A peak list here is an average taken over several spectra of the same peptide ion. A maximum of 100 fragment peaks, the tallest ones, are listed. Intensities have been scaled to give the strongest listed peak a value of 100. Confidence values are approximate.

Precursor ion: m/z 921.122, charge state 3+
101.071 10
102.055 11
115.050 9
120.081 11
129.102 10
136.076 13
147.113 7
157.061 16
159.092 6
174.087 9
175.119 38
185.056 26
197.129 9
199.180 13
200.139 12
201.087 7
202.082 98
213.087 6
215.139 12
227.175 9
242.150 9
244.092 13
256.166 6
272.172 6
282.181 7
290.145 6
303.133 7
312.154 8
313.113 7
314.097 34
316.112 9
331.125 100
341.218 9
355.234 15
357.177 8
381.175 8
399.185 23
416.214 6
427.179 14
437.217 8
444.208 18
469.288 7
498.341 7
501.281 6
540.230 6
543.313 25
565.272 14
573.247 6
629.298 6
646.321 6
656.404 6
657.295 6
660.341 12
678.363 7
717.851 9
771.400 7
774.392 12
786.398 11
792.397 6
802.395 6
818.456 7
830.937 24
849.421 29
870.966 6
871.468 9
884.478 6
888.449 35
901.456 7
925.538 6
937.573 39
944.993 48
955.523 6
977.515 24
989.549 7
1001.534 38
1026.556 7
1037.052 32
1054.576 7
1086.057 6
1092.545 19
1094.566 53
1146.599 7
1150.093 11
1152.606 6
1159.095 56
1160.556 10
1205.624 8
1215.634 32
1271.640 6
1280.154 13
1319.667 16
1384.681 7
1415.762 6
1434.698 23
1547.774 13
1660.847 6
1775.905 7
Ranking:
#1 SN(deam)ELEDALLDLLDNLDKGNIQFDR [99%]
PTMs: deamidation on N2
Elemental formula: C118H189N31O45
Share of listed intensity explained: 52%
Protein: Zinc chaperone YjiA (yjiA, P24203)
Organism: Escherichia coli
Annotation:
imm(Q)	101.071
imm(E)	102.055
imm(F)	120.081
y1	175.119
b2-18	185.056
internal-LL-28	199.180
internal-LL	227.175
internal-IQ	242.150
y2	290.145
b3-18	314.097
internal-EDA	316.112
y7-18(2+)	416.214
b4-18	427.179
y3	437.217
y4	565.272
y11(2+)	660.341
y5	678.363
y12(2+)	717.851
y13(2+)	774.392
y6	792.397
y14(2+)	830.937
y7	849.421
y15(2+)	888.449
y16(2+)	944.993
y8	977.515
y17(2+)	1001.534
y18(2+)	1037.052
y19-17(2+)	1086.057
y9	1092.545
y19(2+)	1094.566
y20-18(2+)	1150.093
y20(2+)	1159.095
y10	1205.624
y21(2+)	1215.634
y22-17(2+)	1271.640
y22(2+)	1280.154
y11	1319.667
y12	1434.698
y13	1547.774
y14	1660.847
y15	1775.905

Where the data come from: The origin of the sample is Escherichia coli. The fragments were produced by HCD.